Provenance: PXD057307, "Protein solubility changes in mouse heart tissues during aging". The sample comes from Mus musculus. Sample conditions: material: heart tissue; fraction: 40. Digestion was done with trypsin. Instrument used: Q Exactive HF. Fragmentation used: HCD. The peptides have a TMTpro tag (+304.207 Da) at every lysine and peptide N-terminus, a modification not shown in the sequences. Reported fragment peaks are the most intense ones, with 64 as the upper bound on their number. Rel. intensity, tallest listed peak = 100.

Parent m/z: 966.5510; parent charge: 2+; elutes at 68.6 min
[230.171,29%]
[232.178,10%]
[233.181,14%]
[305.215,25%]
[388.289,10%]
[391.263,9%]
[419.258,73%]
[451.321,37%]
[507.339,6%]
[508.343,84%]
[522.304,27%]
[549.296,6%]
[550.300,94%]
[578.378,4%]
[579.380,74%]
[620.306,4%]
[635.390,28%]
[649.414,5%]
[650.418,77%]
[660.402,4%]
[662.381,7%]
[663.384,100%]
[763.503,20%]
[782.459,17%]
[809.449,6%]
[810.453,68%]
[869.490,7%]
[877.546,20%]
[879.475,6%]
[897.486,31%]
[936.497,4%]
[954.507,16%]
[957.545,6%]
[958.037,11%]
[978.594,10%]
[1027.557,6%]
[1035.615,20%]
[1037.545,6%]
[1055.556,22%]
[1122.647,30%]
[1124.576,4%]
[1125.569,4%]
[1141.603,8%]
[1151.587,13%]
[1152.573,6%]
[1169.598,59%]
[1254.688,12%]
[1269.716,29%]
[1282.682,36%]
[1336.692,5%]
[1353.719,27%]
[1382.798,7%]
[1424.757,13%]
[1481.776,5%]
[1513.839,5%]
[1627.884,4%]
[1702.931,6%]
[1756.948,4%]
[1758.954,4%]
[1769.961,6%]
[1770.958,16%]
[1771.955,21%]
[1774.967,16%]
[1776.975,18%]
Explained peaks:
451.321  y(1)
508.343  y(2)
579.380  y(3)
650.418  y(4)
763.503  y(5)
877.546  y(6)
978.594  y(7)
1035.615  y(8)
1122.647  y(9)
1269.716  y(10)
1382.798  y(11)
1513.839  y(12)
419.258  b(1)
550.300  b(2)
663.384  b(3)
810.453  b(4)
897.486  b(5)
954.507  b(6)
1055.556  b(7)
1169.598  b(8)
1282.682  b(9)
1353.719  b(10)
1424.757  b(11)
1481.776  b(12)
879.475  b(5)-H2O
936.497  b(6)-H2O
1037.545  b(7)-H2O
1151.587  b(8)-H2O
1152.573  b(8)-NH3
1336.692  b(10)-NH3
391.263  a(1)
522.304  a(2)
635.390  a(3)
782.459  a(4)
869.490  a(5)
1027.557  a(7)
1141.603  a(8)
1254.688  a(9)
957.545  prec-H2O++
958.037  prec-NH3++
305.215  whole tag
Matches:
1) NMLFSGTNIAAGK	99%
Mods: only the fixed ones | Formula: C73[13C]14H144N18[15N]4O24S | Calculated mass: 1931.0796 Da | Precursor error: +4.1 ppm | Matched intensity: 85% | Bonds covered: 12 of 12 | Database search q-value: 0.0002 | Measured neutral mass: 1931.087 Da | Order not fixed by the main ion series: none